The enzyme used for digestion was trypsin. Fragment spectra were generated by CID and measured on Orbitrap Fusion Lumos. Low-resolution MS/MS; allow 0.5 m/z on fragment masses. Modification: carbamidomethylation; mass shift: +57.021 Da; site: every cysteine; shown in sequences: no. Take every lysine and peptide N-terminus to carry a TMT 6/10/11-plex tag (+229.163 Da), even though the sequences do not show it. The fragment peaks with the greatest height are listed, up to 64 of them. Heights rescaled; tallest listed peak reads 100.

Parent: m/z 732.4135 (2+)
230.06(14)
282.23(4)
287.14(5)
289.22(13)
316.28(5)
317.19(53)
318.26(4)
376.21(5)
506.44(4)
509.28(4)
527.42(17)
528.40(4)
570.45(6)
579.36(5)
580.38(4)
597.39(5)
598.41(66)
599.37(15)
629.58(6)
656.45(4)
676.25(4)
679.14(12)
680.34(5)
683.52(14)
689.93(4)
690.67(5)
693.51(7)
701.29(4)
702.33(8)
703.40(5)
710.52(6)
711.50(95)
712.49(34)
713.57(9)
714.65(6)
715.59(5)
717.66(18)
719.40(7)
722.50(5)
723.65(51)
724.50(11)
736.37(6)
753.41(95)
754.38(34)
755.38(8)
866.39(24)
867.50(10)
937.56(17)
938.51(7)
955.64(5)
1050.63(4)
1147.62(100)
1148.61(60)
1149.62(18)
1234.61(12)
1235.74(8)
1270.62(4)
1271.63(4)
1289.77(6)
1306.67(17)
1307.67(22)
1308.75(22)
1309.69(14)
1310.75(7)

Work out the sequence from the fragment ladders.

For the precursor at m/z 732.4135 in charge state 2+, the neutral mass is 1462.812 Da.

From a start of water plus a proton (19.018), the y ions read from the C-terminal end:
y 656.45: +637.43 = residues not identified by this step
y 753.41: +96.96 = P
y 866.39: +112.98 = L/I
y 937.56: +71.17 = A
y 1050.63: +113.07 = L/I
y 1147.62: +96.99 = P
Whole peptide (MH+) minus the last y ion: 316.20 = S with the terminal +229.16

b ladder as read from the N-terminus, with a proton (1.007) as the base:
b1 317.19: +316.18 = S with the terminal +229.16
b3 527.42: +210.23 = a gap, perhaps L/I + P
b4 598.41: +70.99 = A
b5 711.50: +113.09 = L/I
b7 955.64: +244.14 = a gap, perhaps D + E, or F + P, or L/I + M, or M(+15.99) + P
b 1289.77: +334.13 = residues not identified by this step
How far from the last b ion to MH+ minus water? 156.04 = R

Across the two ladders, b 955.64 to the complement of y 656.45: 147.26 = F

That gives SPLALPF(334.13 Da)R; these steps do not settle the rest. L = Leu or Ile.

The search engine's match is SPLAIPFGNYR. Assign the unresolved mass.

GNY weighs 334.128, for the gap of 334.13.
Its calculated mass is 1462.814 Da, and the precursor gives 1462.812.

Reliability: 0.99
Peak annotations: 1147.62 is y10, 753.41 is y6, 711.50 is b5, 598.41 is b4, 1148.61 is y10 iso1, 317.19 is b1, 723.65 is p-H2O++, 754.38 is y6 iso1, 712.49 is b5 iso1, 866.39 is y7, 937.56 is y8, 527.42 is b3, 599.37 is b4 iso1, 683.52 is a5, 289.22 is a1, 867.50 is y7 iso1, 938.51 is y8 iso1, 693.51 is b5-H2O, 736.37 is y6-NH3, 570.45 is a4, 1289.77 is b10, 955.64 is b7, 528.40 is b3 iso1, 1050.63 is y9, 656.45 is y5